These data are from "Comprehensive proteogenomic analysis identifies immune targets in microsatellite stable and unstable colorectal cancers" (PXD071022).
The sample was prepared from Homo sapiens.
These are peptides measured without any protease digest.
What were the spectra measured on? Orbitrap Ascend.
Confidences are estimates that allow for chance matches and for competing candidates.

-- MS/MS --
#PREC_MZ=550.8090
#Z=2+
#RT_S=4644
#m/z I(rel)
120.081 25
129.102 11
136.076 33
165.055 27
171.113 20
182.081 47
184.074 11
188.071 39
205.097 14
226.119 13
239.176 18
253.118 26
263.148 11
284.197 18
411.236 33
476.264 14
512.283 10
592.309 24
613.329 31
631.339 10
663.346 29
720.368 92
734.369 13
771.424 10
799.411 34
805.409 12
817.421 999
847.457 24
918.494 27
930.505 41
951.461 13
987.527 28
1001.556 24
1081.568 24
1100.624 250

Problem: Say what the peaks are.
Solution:
| m/z | ion |
|---|---|
| 817.42 | y8 |
| 720.37 | y7 |
| 930.51 | y9 |
| 799.41 | y8-H2O |
| 411.24 | internal PGAGK |
| 663.35 | y6 |
| 987.53 | y10 |
| 592.31 | y5 |
| 171.11 | b2 |
| 284.20 | b3 |
| 205.10 | y1 |
| 226.12 | internal PGA |
| 512.28 | internal PGAGKT |

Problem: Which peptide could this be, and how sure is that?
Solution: IGLPGAGKTTW - confident

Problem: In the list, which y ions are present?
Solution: y1, y5, y6, y7, y8, y9 and y10.

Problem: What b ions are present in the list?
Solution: b2 and b3.

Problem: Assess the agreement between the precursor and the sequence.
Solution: The calculated m/z is 550.8086, so the error is +0.8 ppm.

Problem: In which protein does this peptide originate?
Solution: Heterogeneous nuclear ribonucleoprotein U (HNRNPU, Q00839), residues 503 to 513.